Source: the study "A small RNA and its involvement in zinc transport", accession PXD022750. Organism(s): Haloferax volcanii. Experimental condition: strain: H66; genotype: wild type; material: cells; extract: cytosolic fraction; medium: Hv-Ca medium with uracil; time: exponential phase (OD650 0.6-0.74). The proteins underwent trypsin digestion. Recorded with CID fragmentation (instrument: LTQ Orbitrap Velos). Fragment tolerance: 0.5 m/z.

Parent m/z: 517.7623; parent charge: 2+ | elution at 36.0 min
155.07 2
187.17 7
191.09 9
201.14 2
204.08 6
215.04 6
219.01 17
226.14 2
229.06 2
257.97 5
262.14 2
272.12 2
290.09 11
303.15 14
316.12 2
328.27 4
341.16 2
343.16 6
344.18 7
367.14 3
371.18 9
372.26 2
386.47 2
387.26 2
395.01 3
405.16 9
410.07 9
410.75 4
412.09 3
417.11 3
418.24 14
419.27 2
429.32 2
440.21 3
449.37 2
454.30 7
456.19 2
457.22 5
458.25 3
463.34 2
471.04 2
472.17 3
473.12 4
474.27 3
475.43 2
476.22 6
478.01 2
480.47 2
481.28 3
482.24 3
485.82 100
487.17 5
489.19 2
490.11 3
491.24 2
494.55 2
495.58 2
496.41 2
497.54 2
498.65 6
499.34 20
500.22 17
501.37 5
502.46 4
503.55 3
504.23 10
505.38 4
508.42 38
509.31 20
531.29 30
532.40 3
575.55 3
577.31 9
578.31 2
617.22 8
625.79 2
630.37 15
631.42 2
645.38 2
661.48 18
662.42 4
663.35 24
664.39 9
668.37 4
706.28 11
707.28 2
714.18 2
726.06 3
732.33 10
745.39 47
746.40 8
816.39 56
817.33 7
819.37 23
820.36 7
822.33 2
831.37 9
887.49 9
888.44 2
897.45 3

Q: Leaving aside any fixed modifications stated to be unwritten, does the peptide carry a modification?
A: Yes. What should be reported: oxidation on M1.

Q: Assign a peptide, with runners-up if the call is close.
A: M[Oxidation]AADVLDVGK (confidence 99%)

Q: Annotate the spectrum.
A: a(2) 191.09, b(2)-H2O 201.14, y(2) 204.08, b(2) 219.01, a(3) 262.14, b(3)-H2O 272.12, b(3) 290.09, y(3) 303.15, b(4) 405.16, y(4) 418.24, y(4) isotope 419.27, a(5) 476.22, b(5) 504.23, b(5) isotope 505.38, prec-H2O++ 508.42, y(5) 531.29, y(5) isotope 532.40, b(6) 617.22, y(6) 630.37, y(6) isotope 631.42, b(7) 732.33, y(7) 745.39, y(7) isotope 746.40, y(8) 816.39, y(8) isotope 817.33, b(8) 831.37, y(9) 887.49, b(9) 888.44

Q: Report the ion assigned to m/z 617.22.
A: m/z 617.22 is b(6): the first 6 residues (MAADVL), charge 1+.

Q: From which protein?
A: Large ribosomal subunit protein eL19 (rpl19e, A0A558FWF3), residues 10 to 19.

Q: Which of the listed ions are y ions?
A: y2, y3, y4, y5, y6, y7, y8 and y9.